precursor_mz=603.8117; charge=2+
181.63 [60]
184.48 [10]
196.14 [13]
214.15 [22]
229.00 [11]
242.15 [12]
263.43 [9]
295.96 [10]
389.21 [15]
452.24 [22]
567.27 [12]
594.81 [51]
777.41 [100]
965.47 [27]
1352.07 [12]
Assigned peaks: 214.15 [a2], 242.15 [b2], 389.21 [y7 2+], 452.24 [y4], 567.27 [y5], 594.81 [prec-H2O 2+], 777.41 [y7], 965.47 [y9]
Best candidate: QLGMPLDFSAK (confidence 90%)
Chemical formula: C54H87N13O16S
Theoretical neutral mass: 1205.6114 Da
Precursor error: -2.2 ppm
Stretches of unproven order: Q1-L2, G3-M4, P5-L6, F8-K11

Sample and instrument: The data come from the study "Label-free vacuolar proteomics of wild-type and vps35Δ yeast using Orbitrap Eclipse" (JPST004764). Sample organism: Saccharomyces cerevisiae. The protein sample was treated with trypsin for digestion. Fragmentation by HCD; spectra measured on Orbitrap Eclipse.